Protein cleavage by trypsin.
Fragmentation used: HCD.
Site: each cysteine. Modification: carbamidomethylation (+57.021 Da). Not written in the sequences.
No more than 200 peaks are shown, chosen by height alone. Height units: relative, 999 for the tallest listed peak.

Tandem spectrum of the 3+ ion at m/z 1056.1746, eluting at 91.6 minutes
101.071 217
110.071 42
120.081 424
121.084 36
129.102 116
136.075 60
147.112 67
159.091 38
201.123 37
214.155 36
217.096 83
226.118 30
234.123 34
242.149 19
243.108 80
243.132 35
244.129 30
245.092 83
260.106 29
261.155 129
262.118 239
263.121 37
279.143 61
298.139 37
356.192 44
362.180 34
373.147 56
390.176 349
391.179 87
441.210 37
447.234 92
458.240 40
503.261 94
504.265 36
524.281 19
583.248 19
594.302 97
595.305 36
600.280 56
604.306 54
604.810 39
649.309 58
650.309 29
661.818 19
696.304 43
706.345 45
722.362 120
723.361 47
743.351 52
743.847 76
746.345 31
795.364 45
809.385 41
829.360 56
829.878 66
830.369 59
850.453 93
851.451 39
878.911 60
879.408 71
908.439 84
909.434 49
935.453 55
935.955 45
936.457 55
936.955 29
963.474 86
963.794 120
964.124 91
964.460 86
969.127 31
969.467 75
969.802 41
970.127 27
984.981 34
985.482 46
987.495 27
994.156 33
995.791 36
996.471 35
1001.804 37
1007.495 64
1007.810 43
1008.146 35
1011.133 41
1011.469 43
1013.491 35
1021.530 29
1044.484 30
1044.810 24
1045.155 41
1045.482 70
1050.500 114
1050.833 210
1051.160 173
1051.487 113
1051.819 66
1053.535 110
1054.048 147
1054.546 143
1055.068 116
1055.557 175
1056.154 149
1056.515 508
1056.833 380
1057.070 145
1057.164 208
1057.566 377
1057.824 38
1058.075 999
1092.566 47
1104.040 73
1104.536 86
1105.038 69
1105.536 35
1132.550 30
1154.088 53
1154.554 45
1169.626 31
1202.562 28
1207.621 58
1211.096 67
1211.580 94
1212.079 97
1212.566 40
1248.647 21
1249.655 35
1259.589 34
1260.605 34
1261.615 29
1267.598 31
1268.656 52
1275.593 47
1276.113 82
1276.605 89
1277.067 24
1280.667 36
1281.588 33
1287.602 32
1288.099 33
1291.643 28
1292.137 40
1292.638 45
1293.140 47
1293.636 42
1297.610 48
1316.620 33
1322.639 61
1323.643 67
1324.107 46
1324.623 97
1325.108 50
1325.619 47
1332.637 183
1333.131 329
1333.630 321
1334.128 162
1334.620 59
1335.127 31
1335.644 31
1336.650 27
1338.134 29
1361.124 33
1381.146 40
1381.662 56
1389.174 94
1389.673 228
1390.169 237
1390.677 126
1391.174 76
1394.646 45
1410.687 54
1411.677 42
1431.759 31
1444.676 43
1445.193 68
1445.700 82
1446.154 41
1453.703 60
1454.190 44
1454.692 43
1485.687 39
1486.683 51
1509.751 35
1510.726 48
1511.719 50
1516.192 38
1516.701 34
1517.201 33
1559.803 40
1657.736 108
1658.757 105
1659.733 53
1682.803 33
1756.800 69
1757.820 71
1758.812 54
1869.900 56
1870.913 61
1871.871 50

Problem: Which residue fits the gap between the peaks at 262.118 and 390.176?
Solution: The residue mass of glutamine (Q) is 128.059, which matches the gap of 128.058.

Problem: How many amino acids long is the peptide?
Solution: Its length is 26 residues.

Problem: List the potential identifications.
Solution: FNQLNEDVTHVIVGDYDDELKQFWNK
Confidence: 0.99

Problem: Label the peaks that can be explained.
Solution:
- Imm-Q, 101.071
- Imm-H, 110.071
- Imm-F, 120.081
- Imm-F iso1, 121.084
- y1-H2O, 129.102
- Imm-Y, 136.075
- y1, 147.112
- Imm-W, 159.091
- int(VT), 201.123
- int(QL-CO), 214.155
- a2, 234.123
- int(QL), 242.149
- int(NQ), 243.108
- int(EL), 243.132
- y2-NH3, 244.129
- b2-NH3, 245.092
- y2, 261.155
- b2, 262.118
- b2 iso1, 263.121
- int(NQL), 356.192
- a3, 362.180
- b3-NH3, 373.147
- b3, 390.176
- b3 iso1, 391.179
- y3, 447.234
- b4, 503.261
- b4 iso1, 504.265
- y4, 594.302
- y4 iso1, 595.305
- b5-NH3, 600.280
- y9++, 604.306
- y9++ iso1, 604.810
- b11++, 649.309
- y10++, 661.818
- y5, 722.362
- y5 iso1, 723.361
- y11++, 743.351
- y11++ iso1, 743.847
- b6, 746.345
- y6, 850.453
- y6 iso1, 851.451
- y14++, 878.911
- y14++ iso1, 879.408
- y15++, 935.453
- y15++ iso1, 935.955
- y15++ iso2, 936.457
- y15++ iso3, 936.955
- y16++, 984.981
- y16++ iso1, 985.482
- precursor-NH3+++, 1050.500
- precursor-NH3+++ iso1, 1050.833
- precursor-NH3+++ iso2, 1051.160
- precursor-NH3+++ iso3, 1051.487
- y8, 1092.566
- y18++, 1104.040
- y18++ iso1, 1104.536
- y18++ iso2, 1105.038
- y18++ iso3, 1105.536
- y20-NH3++, 1202.562
- y9, 1207.621
- y20++, 1211.096
- y21++, 1275.593
- b11, 1297.610
- y10, 1322.639
- y22-H2O++, 1323.643
- y22-NH3++, 1324.107
- y22++, 1332.637
- y22++ iso1, 1333.131
- y22++ iso2, 1333.630
- y22++ iso3, 1334.128
- y23++, 1389.174
- y23++ iso1, 1389.673
- y23++ iso2, 1390.169
- y23++ iso3, 1390.677
- b12, 1410.687
- b24-H2O++, 1444.676
- b24++, 1453.703
- y11, 1485.687
- y11 iso1, 1486.683
- b13, 1509.751
- y13, 1657.736
- y14, 1756.800
- y15, 1869.900
- y15 iso1, 1870.913

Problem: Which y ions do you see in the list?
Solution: y1, y2, y3, y4, y5, y6, y8, y9, y10, y11, y13, y14, y15, y16, y18, y20, y21, y22 and y23.

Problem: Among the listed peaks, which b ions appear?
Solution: b2, b3, b4, b6, b11, b12, b13 and b24.

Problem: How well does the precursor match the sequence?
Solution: The mass error is -0.7 ppm, as the calculated m/z is 1056.1754.